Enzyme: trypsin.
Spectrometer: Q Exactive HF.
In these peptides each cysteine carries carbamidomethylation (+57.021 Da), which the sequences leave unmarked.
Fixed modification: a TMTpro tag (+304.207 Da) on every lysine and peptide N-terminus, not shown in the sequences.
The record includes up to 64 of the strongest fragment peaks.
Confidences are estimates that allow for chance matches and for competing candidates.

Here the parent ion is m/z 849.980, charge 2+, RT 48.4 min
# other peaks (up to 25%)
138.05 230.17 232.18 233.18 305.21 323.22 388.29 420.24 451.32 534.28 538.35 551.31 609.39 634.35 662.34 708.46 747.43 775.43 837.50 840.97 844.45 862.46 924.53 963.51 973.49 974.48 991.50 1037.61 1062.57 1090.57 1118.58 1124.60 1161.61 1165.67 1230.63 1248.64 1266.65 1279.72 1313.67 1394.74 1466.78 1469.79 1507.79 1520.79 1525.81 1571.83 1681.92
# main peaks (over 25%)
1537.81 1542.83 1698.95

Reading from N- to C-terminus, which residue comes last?
It is lysine (K).

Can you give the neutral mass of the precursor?
1697.945 Da, found by subtracting 1.00728 from the m/z and multiplying the difference by 2.

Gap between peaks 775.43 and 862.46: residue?
Difference 87.03, in line with serine (S) (residue mass 87.03).

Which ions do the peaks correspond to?
451.32  y_1 +K
538.35  y_2 +S
609.39  y_3 +A
708.46  y_4 +V
837.50  y_5 +E
924.53  y_6 +S
1037.61  y_7 +L
1165.67  y_8 +Q
1279.72  y_9 +N
420.24  b_1 +D
534.28  b_2 +N
662.34  b_3 +Q
775.43  b_4 +L
862.46  b_5 +S
991.50  b_6 +E
1090.57  b_7 +V
1161.61  b_8 +A
1248.64  b_9 +S
844.45  b_5-H2O
973.49  b_6-H2O
974.48  b_6-NH3
1230.63  b_9-H2O
634.35  a_3
747.43  a_4
963.51  a_6
1062.57  a_7
840.97  p-H2O 2+
1698.95  p
305.21  cleaved tag

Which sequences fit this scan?
DNQLSEVASK 99%

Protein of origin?
Nucleolar and coiled-body phosphoprotein 1 (Nolc1, P41777), residues 24 to 33.